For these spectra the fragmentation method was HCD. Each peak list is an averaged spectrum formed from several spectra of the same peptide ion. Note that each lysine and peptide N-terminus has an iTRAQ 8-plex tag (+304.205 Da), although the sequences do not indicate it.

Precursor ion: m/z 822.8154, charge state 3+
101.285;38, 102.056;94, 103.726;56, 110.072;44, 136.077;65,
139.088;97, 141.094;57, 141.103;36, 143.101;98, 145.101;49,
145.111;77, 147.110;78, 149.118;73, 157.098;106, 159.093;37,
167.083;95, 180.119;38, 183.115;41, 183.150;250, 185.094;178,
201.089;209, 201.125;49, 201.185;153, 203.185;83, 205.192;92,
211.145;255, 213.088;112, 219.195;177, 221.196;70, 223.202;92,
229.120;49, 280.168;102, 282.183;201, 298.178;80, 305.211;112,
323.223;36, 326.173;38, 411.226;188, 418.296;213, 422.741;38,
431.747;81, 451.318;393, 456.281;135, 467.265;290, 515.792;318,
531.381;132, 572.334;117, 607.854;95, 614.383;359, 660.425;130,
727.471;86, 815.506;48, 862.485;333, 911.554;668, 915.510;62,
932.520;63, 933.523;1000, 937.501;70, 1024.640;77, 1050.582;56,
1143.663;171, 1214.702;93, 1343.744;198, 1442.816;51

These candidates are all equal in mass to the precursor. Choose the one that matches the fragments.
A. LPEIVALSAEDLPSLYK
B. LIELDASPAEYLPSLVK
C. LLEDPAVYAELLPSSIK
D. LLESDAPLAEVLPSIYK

D, namely LLESDAPLAEVLPSIYK.

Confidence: 99%
Identified fragments: 102.056 immonium E; 136.077 immonium Y; 157.098 internal-PS-CO; 167.083 internal-PS-H2O; 183.115 internal-SI-H2O; 183.150 internal-PL-CO; 185.094 internal-PS; 201.089 internal-AE; 201.125 internal-SI; 211.145 internal-PL; 229.120 internal-EV; 280.168 internal-LPS-H2O; 282.183 internal-APL; 298.178 internal-LPS; 305.211 cleaved tag; 411.226 internal-PLAE; 418.296 b1; 451.318 y1; 456.281 y5++; 531.381 b2; 614.383 y2; 660.425 b3; 727.471 y3; 862.485 b5; 911.554 y5; 915.510 b6-H2O; 933.523 b6; 1024.640 y6; 1143.663 b8; 1214.702 b9; 1343.744 b10; 1442.816 b11